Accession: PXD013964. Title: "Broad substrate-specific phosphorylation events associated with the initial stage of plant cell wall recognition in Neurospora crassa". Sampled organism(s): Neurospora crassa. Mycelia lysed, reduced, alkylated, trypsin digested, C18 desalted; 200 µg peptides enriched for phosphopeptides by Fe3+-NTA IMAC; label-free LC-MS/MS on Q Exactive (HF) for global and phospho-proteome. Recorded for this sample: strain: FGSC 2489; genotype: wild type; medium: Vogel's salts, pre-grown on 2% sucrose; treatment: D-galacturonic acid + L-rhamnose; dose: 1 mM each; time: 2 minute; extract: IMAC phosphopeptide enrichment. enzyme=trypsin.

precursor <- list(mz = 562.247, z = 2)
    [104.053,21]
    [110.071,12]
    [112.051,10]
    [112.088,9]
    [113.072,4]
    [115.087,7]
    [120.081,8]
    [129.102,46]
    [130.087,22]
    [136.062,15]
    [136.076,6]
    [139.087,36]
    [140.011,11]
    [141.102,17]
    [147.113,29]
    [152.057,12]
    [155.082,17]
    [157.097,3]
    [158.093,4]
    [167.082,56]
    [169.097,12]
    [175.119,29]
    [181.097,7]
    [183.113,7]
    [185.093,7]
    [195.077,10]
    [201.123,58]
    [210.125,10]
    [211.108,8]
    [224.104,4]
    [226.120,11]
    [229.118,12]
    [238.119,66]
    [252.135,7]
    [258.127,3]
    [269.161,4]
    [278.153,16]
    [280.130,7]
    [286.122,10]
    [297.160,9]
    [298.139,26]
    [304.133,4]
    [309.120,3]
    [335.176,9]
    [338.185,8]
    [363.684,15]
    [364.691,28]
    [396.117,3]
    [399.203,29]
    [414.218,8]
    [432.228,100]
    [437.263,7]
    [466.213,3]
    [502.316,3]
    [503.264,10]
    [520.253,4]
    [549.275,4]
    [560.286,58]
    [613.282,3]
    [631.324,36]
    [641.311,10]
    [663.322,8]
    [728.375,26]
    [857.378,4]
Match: DLS[Phospho]PAGAPGMK
Certainty: 99%
Formula: C44H75N12O18PS
Protein match: DNA polymerase eta (polh, Q7SDN7)
Labelled peaks: 147.113 = y1; 278.153 = y2; 335.176 = y3; 432.228 = y4; 503.264 = y5; 252.135 = y5^2; 560.286 = y6; 631.324 = y7; 728.375 = y8; 364.691 = y8^2; 229.118 = b2; 396.117 = b3; 129.102 = y1-18; 130.087 = y1-17; 414.218 = y4-18; 399.203 = y9-98^2; 211.108 = b2-18; 298.139 = b3-98; 201.123 = a2; 141.102 = internal PA-28; 155.082 = internal PG; 169.097 = internal PA; 226.120 = internal PAG; 286.122 = internal PGM; 104.053 = immonium M